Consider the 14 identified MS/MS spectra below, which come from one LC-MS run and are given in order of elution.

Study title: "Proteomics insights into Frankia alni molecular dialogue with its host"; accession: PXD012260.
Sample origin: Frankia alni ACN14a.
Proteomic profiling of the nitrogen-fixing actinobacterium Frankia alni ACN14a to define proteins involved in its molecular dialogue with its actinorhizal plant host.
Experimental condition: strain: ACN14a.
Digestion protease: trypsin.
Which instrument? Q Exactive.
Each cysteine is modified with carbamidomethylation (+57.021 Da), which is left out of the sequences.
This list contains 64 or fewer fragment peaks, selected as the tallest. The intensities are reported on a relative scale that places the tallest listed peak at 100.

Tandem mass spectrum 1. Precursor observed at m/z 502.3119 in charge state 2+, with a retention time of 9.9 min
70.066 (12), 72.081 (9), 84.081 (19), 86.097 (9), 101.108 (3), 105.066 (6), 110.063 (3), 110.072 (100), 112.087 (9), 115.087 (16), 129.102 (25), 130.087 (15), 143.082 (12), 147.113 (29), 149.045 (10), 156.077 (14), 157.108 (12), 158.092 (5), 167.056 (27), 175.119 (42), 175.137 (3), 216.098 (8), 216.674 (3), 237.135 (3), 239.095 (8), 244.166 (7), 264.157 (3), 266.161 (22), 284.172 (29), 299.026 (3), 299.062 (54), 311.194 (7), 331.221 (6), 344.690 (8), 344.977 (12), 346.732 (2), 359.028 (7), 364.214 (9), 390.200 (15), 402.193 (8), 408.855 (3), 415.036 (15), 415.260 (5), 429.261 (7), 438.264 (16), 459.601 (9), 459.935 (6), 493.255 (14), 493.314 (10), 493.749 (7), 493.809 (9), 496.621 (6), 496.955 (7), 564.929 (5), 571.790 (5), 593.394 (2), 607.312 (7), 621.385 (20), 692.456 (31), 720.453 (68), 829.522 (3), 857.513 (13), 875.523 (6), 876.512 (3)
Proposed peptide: RHLTLVHK
Confidence: 0.90
Runners-up: none found
Precursor mass error: +0.6 ppm; Residues the ladder does not order: R1-L5
Labelled peaks: 147.11 y1, 284.17 y2, 621.39 b5, 311.19 b5^2, 720.45 b6, 857.51 b7, 429.26 b7^2, 129.10 y1-18, 130.09 y1-17, 266.16 y2-18, 415.26 y7-18^2, 692.46 a6, 829.52 a7, 237.14 internal VH, 72.08 Imm-V, 84.08 Imm-K-17, 86.10 Imm-L/I, 101.11 Imm-K, 110.07 Imm-H, 112.09 Imm-R-17

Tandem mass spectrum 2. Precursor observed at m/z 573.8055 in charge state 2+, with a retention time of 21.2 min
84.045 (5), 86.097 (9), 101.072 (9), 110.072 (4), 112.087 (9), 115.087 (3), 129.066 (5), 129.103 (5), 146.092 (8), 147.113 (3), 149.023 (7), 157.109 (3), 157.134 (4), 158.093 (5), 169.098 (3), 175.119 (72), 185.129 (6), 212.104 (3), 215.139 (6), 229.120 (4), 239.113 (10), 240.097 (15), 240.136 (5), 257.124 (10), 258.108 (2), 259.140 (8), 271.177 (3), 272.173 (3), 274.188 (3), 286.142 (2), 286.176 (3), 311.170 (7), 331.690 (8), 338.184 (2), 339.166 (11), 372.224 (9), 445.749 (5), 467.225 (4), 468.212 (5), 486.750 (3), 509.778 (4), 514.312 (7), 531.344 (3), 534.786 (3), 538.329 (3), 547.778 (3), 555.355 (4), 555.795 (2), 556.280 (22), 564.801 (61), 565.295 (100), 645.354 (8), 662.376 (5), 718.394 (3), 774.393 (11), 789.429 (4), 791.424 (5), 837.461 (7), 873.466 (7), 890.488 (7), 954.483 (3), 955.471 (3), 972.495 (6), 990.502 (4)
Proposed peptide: QQVEMSLRR
Confidence: 0.99
Runners-up: none found
Precursor mass error: -0.9 ppm; Residues the ladder does not order: S6-R8
Labelled peaks: 175.12 y1, 531.34 y4, 662.38 y5, 331.69 y5^2, 791.42 y6, 890.49 y7, 445.75 y7^2, 509.78 y8^2, 257.12 b2, 972.50 b8, 486.75 b8^2, 157.11 y1-18, 158.09 y1-17, 514.31 y4-17, 645.35 y5-17, 774.39 y6-17, 873.47 y7-17, 239.11 b2-18, 240.10 b2-17, 338.18 b3-18, 339.17 b3-17, 467.23 b4-18, 468.21 b4-17, 954.48 b8-18, 955.47 b8-17, 101.07 a1, 564.80 prec-18^2, 565.30 prec-17^2, 229.12 internal VE, 84.05 Imm-E-18, 86.10 Imm-L/I, 112.09 Imm-R-17

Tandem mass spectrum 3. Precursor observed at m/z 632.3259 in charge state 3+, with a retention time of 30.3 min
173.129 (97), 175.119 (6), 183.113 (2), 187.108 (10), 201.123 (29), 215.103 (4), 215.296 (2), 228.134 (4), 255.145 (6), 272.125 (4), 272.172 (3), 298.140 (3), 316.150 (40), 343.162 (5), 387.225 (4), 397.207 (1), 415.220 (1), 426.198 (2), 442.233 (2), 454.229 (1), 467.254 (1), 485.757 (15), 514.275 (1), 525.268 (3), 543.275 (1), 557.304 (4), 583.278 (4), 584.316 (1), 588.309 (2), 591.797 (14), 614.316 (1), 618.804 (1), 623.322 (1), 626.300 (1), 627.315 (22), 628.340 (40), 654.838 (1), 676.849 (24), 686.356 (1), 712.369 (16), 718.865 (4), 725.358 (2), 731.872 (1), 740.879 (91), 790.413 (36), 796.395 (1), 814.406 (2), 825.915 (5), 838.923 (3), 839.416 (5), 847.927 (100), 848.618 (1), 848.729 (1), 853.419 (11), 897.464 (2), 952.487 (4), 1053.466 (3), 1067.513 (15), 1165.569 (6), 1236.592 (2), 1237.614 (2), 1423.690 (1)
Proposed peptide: TVDVGAVAPDRADAPSTPR
Confidence: 0.99
Runners-up: none found
Precursor mass error: +0.7 ppm; Residues the ladder does not order: P9-D10, A12-D13, P15-T17
Labelled peaks: 175.12 y1, 272.17 y2, 557.30 y5, 628.34 y6, 814.41 y8, 485.76 y9^2, 591.80 y11^2, 627.32 y12^2, 676.85 y13^2, 712.37 y14^2, 740.88 y15^2, 790.41 y16^2, 847.93 y17^2, 897.46 y18^2, 201.12 b2, 316.15 b3, 415.22 b4, 543.28 b6, 255.15 y2-17, 725.36 y7-18, 796.40 y8-18, 1067.51 y10-18, 1165.57 y11-17, 583.28 y11-17^2, 1236.59 y12-17, 618.80 y12-17^2, 731.87 y15-18^2, 838.92 y17-18^2, 839.42 y17-17^2, 183.11 b2-18, 298.14 b3-18, 397.21 b4-18, 454.23 b5-18, 525.27 b6-18, 173.13 a2, 387.23 a4, 187.11 internal VD-28, 215.10 internal VD, 228.13 internal VGA, 272.13 internal DVG, 343.16 internal DVGA

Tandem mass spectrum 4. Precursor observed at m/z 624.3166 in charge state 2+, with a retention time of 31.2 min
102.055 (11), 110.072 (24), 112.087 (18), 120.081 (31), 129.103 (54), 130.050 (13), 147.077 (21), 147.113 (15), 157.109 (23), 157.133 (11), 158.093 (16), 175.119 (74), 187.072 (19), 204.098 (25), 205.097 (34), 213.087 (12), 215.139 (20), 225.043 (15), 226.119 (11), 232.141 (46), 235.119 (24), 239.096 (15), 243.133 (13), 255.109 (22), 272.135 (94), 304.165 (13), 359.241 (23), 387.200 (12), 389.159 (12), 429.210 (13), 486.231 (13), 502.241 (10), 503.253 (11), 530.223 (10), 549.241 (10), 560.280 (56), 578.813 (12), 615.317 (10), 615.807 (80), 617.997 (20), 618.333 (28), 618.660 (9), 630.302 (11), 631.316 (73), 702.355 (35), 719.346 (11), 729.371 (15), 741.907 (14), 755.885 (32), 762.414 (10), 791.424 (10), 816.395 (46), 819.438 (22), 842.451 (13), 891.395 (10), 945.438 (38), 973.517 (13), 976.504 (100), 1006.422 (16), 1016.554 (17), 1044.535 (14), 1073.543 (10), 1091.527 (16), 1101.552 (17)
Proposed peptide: RDPNFVLCAR
Confidence: 0.99
Runners-up: none found
Precursor mass error: -4.3 ppm; Residues the ladder does not order: P3-F5, C8-A9
Labelled peaks: 175.12 y1, 618.33 y5, 976.50 y8, 1091.53 y9, 272.14 b2, 630.30 b5, 729.37 b6, 842.45 b7, 157.11 y1-18, 158.09 y1-17, 389.16 y3-17, 502.24 y4-17, 255.11 b2-17, 615.32 prec-18^2, 615.81 prec-17^2, 112.09 Imm-R-17, 120.08 Imm-F
Apparently also in the isolation window: FGVENAAGGVDGR, 2+, precursor 624.80. Ions: 205.10 b2, 232.14 y2, 304.17 b3, 560.28 y6, 631.32 y7, 702.36 y8, 816.40 y9, 945.44 y10

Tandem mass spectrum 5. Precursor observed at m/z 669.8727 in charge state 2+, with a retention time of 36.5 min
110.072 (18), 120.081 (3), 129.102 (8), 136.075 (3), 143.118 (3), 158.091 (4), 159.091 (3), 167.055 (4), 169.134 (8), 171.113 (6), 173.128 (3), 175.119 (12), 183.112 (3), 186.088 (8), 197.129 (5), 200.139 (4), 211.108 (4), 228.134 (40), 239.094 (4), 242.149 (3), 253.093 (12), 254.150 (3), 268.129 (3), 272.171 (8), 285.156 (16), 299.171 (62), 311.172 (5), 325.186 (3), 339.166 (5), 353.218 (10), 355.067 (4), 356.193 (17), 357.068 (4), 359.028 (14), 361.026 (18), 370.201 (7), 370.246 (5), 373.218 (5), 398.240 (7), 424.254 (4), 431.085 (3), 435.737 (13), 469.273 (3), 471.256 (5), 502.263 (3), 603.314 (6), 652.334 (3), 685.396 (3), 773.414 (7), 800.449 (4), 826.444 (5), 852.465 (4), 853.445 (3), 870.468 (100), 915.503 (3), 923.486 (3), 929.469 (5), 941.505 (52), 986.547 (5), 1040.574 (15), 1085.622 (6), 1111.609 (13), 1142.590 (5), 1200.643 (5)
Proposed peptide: INAVAPGLTETPR
Confidence: 0.99
Runners-up: none found
Precursor mass error: +0.4 ppm; Residues the ladder does not order: I1-N2, G7-L8
Labelled peaks: 175.12 y1, 272.17 y2, 373.22 y3, 502.26 y4, 603.31 y5, 773.41 y7, 870.47 y8, 435.74 y8^2, 941.51 y9, 471.26 y9^2, 1040.57 y10, 1111.61 y11, 228.13 b2, 299.17 b3, 398.24 b4, 469.27 b5, 158.09 y1-17, 356.19 y3-17, 852.47 y8-18, 853.45 y8-17, 923.49 y9-18, 211.11 b2-17, 200.14 a2, 370.25 a4, 143.12 internal AV-28, 171.11 internal AV, 186.09 internal NA, 242.15 internal AVA, 285.16 internal NAV, 325.19 internal VAPG

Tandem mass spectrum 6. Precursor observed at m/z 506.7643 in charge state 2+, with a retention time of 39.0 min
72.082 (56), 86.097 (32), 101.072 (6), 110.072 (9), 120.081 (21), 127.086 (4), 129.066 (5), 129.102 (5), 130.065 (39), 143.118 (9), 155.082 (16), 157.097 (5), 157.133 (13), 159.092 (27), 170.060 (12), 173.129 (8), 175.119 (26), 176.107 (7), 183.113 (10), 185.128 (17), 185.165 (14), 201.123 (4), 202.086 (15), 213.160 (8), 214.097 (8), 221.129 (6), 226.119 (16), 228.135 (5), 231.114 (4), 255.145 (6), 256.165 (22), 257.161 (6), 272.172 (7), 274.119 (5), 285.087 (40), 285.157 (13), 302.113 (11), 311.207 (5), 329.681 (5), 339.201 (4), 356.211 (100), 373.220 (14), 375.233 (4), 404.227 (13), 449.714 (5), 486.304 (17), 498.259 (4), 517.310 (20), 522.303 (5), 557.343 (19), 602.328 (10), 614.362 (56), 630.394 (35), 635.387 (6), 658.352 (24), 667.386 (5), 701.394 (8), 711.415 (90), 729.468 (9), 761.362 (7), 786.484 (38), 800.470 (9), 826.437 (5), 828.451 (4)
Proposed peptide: WDPGAITPR
Confidence: 0.99
Runners-up: none found
Precursor mass error: +0.3 ppm; Residues the ladder does not order: none
Labelled peaks: 175.12 y1, 272.17 y2, 373.22 y3, 486.30 y4, 557.34 y5, 614.36 y6, 711.42 y7, 356.21 y7^2, 826.44 y8, 302.11 b2, 255.15 y2-17, 274.12 a2, 127.09 internal PG-28, 155.08 internal PG, 157.13 internal AI-28, 185.13 internal AI, 226.12 internal PGA, 339.20 internal PGAI, 86.10 Imm-L/I, 159.09 Imm-W
Apparently also in the isolation window: GAVGVLLTQR, 2+, precursor 507.31. Ions: 129.07 b2, 228.14 b3, 285.16 b4, 404.23 y3, 517.31 y4, 630.39 y5, 786.48 y7

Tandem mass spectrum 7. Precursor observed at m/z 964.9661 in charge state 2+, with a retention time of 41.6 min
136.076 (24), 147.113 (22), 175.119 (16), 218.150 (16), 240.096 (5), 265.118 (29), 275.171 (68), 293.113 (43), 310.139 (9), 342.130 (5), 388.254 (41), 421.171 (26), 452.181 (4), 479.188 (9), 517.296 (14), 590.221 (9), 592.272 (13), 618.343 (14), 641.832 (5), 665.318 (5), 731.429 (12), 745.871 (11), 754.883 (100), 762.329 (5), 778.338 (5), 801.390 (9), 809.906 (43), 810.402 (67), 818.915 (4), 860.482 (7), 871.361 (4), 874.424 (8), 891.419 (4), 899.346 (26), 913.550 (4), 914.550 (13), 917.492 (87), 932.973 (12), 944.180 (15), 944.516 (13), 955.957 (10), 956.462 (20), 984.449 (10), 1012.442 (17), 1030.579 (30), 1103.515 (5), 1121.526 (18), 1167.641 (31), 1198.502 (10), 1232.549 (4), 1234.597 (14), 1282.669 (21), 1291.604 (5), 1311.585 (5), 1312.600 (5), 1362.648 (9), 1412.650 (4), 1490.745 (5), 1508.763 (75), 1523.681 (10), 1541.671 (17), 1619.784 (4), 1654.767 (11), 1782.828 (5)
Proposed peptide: YEQPEDHIGELTEIGAK
Confidence: 0.99
Runners-up: none found
Precursor mass error: +0.7 ppm; Residues the ladder does not order: Y1-E2, P4-E5
Labelled peaks: 147.11 y1, 218.15 y2, 275.17 y3, 388.25 y4, 517.30 y5, 618.34 y6, 731.43 y7, 860.48 y8, 917.49 y9, 1030.58 y10, 1167.64 y11, 1282.67 y12, 641.83 y12^2, 1508.76 y14, 754.88 y14^2, 818.92 y15^2, 293.11 b2, 421.17 b3, 899.35 b7, 1012.44 b8, 1198.50 b10, 1311.59 b11, 1412.65 b12, 1541.67 b13, 1654.77 b14, 1782.83 b16, 1490.75 y14-18, 745.87 y14-18^2, 1619.78 y15-17, 809.91 y15-18^2, 810.40 y15-17^2, 874.42 y16-18^2, 1523.68 b13-18, 762.33 b13-18^2, 265.12 a2, 871.36 a7, 955.96 prec-18^2, 956.46 prec-17^2, 342.13 internal PED, 479.19 internal PEDH, 592.27 internal PEDHI, 136.08 Imm-Y

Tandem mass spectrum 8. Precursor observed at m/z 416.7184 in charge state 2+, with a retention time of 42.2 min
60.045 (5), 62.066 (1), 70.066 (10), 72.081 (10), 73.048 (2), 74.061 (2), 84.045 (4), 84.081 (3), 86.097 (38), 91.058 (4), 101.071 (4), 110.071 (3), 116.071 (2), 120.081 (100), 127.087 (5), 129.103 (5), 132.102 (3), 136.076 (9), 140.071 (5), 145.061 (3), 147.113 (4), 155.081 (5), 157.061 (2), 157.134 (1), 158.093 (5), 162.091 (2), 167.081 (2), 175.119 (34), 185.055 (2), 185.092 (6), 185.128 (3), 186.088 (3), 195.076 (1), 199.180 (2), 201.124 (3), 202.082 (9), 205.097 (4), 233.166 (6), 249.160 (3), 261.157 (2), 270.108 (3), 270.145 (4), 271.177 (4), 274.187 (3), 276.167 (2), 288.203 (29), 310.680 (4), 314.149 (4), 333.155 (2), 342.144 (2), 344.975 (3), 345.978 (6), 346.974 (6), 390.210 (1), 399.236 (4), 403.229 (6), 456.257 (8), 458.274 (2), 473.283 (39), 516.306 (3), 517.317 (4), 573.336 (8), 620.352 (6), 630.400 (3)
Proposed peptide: [-17.0265]-QTFGQIR
Confidence: 0.95
Runners-up: none found
Precursor mass error: -2.0 ppm; Residues the ladder does not order: Q1-T2, G4-Q5
Labelled peaks: 175.12 y1, 288.20 y2, 473.28 y4, 620.35 y5, 310.68 y5^2, 158.09 y1-17, 271.18 y2-17, 399.24 y3-17, 456.26 y4-17, 195.08 b2-18, 342.14 b3-18, 84.05 a1, 185.09 a2, 186.09 internal GQ, 205.10 internal FG, 333.16 internal FGQ, 74.06 Imm-T, 86.10 Imm-L/I, 101.07 Imm-Q, 120.08 Imm-F

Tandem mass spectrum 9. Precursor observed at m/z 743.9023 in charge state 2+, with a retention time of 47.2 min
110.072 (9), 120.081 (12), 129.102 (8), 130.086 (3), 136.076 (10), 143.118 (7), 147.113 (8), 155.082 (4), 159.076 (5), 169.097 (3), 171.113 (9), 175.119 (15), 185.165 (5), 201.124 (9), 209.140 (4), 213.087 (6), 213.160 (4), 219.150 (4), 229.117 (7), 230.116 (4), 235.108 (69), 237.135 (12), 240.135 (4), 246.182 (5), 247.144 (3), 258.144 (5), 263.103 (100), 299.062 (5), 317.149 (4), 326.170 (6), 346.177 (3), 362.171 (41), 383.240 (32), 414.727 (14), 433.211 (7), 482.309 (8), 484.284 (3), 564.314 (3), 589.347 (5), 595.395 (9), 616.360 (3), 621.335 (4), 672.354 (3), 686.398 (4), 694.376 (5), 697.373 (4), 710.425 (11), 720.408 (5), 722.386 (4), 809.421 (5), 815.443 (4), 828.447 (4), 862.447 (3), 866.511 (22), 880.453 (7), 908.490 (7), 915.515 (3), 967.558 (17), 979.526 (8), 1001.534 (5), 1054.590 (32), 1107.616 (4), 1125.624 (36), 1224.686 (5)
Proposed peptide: DFVASTGVDLVHVK
Confidence: 0.99
Runners-up: none found
Precursor mass error: +4.9 ppm; Residues the ladder does not order: D1-F2, G7-V8
Labelled peaks: 147.11 y1, 246.18 y2, 383.24 y3, 482.31 y4, 595.40 y5, 710.43 y6, 866.51 y8, 967.56 y9, 484.28 y9^2, 1054.59 y10, 1125.62 y11, 1224.69 y12, 263.10 b2, 362.17 b3, 433.21 b4, 129.10 y1-18, 130.09 y1-17, 1107.62 y11-18, 235.11 a2, 143.12 internal VA-28, 159.08 internal AS, 171.11 internal VA, 185.17 internal LV-28, 201.12 internal DL-28, 209.14 internal VH-28, 213.16 internal LV, 219.15 internal FV-28, 229.12 internal DL, 237.14 internal VH, 240.14 internal VAS-18, 247.14 internal FV, 258.14 internal VAS, 110.07 Imm-H, 120.08 Imm-F

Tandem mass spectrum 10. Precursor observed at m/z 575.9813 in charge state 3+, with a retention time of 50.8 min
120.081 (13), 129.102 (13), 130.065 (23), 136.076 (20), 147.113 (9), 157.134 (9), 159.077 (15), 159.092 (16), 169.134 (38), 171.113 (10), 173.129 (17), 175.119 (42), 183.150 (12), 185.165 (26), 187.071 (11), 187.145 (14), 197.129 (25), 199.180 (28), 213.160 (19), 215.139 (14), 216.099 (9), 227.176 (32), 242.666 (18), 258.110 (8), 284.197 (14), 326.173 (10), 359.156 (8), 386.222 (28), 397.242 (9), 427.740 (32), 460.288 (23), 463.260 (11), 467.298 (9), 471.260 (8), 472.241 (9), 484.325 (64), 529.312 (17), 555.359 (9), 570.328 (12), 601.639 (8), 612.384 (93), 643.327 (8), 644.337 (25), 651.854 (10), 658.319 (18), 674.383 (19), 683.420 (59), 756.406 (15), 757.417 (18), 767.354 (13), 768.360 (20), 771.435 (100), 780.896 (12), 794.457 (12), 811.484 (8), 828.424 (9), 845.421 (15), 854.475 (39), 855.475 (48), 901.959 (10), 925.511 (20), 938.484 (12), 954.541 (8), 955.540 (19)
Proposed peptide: ITEQWLGSQAGAPVLR
Confidence: 0.99
Runners-up: none found
Precursor mass error: +0.6 ppm; Residues the ladder does not order: I1-T2, E3-Q4, P13-L15
Labelled peaks: 175.12 y1, 484.33 y4, 242.67 y4^2, 555.36 y5, 612.38 y6, 683.42 y7, 811.48 y8, 955.54 y10, 756.41 y14^2, 215.14 b2, 472.24 b4, 658.32 b5, 828.42 b7, 467.30 y4-17, 794.46 y8-17, 197.13 b2-18, 326.17 b3-18, 187.15 a2, 359.16 internal TEQ, 159.09 Imm-W

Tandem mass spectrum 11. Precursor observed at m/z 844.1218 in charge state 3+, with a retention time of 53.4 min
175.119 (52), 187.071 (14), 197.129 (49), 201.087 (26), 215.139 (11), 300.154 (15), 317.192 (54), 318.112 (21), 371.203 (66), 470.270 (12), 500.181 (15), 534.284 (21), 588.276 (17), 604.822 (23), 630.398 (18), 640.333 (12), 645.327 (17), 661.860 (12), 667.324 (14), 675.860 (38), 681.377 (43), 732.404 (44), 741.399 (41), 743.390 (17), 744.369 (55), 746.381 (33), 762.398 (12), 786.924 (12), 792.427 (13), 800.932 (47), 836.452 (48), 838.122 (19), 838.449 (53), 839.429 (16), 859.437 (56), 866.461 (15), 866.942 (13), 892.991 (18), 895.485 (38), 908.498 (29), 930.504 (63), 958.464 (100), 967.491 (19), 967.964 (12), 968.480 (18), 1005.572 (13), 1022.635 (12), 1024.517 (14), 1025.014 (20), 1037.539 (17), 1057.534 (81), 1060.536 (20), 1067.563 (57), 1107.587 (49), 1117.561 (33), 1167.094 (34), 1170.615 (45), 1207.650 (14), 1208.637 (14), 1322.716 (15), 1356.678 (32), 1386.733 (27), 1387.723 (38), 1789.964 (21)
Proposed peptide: LRAERDPAAVEAALHALTAAADAAR
Confidence: 0.99
Runners-up: none found
Precursor mass error: +0.9 ppm; Residues the ladder does not order: L1-E4, R5-D6, A8-E11, A19-D22
Labelled peaks: 175.12 y1, 317.19 y3, 645.33 y7, 746.38 y8, 930.50 y10, 1067.56 y11, 534.28 y11^2, 1322.72 y14, 661.86 y14^2, 1789.96 y19, 895.49 y19^2, 470.27 b4, 741.40 b6, 371.20 b6^2, 838.45 b7, 1208.64 b11, 604.82 b11^2, 640.33 b12^2, 675.86 b13^2, 732.40 b14^2, 800.93 b15^2, 836.45 b16^2, 892.99 b17^2, 1107.59 b22^2, 792.43 b15-17^2, 838.12 prec-18^3, 187.07 internal AD, 197.13 internal LT-18, 201.09 internal AE, 215.14 internal LT, 300.15 internal AVE

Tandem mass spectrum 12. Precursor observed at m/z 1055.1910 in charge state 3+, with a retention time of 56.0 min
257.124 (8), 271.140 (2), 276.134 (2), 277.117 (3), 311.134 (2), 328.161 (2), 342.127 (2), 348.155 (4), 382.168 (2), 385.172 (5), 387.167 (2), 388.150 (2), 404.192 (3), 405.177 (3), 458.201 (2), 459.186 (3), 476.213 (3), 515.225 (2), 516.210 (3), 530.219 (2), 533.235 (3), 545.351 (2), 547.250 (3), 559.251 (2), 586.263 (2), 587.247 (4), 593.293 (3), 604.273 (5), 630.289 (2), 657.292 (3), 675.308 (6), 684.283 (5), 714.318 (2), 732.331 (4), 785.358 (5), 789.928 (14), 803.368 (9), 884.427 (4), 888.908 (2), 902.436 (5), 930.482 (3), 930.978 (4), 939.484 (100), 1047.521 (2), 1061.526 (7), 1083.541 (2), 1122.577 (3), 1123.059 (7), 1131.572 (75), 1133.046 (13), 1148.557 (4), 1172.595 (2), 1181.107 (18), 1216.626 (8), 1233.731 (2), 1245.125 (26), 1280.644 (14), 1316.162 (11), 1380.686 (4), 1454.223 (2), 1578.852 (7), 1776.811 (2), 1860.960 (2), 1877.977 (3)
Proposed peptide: GAQFEAAGAVPATDPSDSEEYAIVLETLRR
Confidence: 0.90
Runners-up: none found
Precursor mass error: +1.3 ppm; Residues the ladder does not order: G1-Q3, P11-A12, T13-D14, P15-D17, S18-E20, Y21-E26, T27-R30
Labelled peaks: 545.35 y4, 1233.73 y10, 1578.85 y13, 789.93 y13^2, 939.48 y16^2, 1047.52 y18^2, 1131.57 y20^2, 1181.11 y21^2, 1216.63 y22^2, 1245.13 y23^2, 1280.64 y24^2, 1316.16 y25^2, 1380.69 y26^2, 1454.22 y27^2, 257.12 b3, 404.19 b4, 533.24 b5, 604.27 b6, 675.31 b7, 732.33 b8, 803.37 b9, 902.44 b10, 930.48 y16-18^2, 930.98 y16-17^2, 1123.06 y20-17^2, 1172.60 y21-17^2, 387.17 b4-17, 515.23 b5-18, 516.21 b5-17, 586.26 b6-18, 587.25 b6-17, 657.29 b7-18, 714.32 b8-18, 785.36 b9-18, 884.43 b10-18, 271.14 internal AAGA, 276.13 internal QF, 277.12 internal FE, 348.16 internal FEA, 385.17 internal PATD, 405.18 internal QFE, 476.21 internal AQFE
Apparently also in the isolation window: FWPEDTWSPGVSQPSFDK, 2+, precursor 1055.48. Ions: 593.29 y5, 1061.53 y10, 1148.56 y11, 1776.81 y16

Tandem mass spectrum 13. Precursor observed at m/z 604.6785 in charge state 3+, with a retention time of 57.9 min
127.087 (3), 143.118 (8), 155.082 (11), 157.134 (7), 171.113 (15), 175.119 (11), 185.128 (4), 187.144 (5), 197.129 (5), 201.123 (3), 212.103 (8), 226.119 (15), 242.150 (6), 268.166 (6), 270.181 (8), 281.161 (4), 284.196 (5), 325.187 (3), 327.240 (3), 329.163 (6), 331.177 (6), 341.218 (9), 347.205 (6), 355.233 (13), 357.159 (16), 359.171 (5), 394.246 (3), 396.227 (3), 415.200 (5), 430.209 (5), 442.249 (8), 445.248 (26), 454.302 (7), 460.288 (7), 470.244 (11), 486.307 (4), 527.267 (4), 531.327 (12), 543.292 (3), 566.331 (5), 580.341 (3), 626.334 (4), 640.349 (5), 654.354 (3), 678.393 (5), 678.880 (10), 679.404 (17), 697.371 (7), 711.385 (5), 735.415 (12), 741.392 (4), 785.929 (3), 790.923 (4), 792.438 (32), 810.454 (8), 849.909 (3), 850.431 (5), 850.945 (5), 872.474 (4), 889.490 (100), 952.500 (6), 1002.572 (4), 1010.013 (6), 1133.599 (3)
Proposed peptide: VAVALPGAMLPGGFAITAR
Confidence: 0.99
Runners-up: none found
Precursor mass error: +0.5 ppm; Residues the ladder does not order: V1-A2, P6-M9, T17-A18
Labelled peaks: 175.12 y1, 347.21 y3, 460.29 y4, 531.33 y5, 678.39 y6, 735.42 y7, 792.44 y8, 889.49 y9, 445.25 y9^2, 1002.57 y10, 171.11 b2, 270.18 b3, 341.22 b4, 454.30 b5, 810.45 b9, 143.12 a2, 127.09 internal PG-28, 155.08 internal PG, 157.13 internal AL-28, 185.13 internal AL, 212.10 internal PGG, 226.12 internal PGA, 242.15 internal AVA, 268.17 internal LPG, 284.20 internal VAL, 325.19 internal LPGG, 355.23 internal AVAL, 357.16 internal PGAM, 359.17 internal PGGF, 430.21 internal PGGFA, 470.24 internal PGAML, 543.29 internal PGGFAI

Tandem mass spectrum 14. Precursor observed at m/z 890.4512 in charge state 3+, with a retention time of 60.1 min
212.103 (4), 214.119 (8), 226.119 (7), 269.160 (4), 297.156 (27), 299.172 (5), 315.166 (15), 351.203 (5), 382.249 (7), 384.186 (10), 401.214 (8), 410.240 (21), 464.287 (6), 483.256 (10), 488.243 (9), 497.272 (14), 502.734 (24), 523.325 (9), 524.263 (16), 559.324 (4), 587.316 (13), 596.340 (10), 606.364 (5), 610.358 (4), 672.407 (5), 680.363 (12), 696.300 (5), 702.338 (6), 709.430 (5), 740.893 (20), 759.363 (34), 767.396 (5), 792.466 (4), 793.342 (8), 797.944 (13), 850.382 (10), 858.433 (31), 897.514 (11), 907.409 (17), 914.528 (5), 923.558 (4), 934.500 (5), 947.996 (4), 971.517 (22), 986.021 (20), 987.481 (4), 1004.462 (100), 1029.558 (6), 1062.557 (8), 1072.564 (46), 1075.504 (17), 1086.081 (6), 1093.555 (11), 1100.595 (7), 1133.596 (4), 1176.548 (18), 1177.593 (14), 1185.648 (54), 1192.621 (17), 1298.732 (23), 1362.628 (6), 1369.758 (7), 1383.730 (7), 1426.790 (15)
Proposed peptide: VNTISPGPVLTDLWTAPGGPGDMFAR
Confidence: 0.90
Runners-up: none found
Precursor mass error: -0.1 ppm; Residues the ladder does not order: V1-N2, I4-L13, G19-D22, M23-R26
Labelled peaks: 524.26 y4, 850.38 y8, 907.41 y9, 1004.46 y10, 502.73 y10^2, 1075.50 y11, 1176.55 y12, 1362.63 y13, 214.12 b2, 315.17 b3, 297.16 b3-18, 410.24 b4-18, 497.27 b5-18, 212.10 internal PGG, 226.12 internal APG, 351.20 internal PGPV, 464.29 internal PGPVL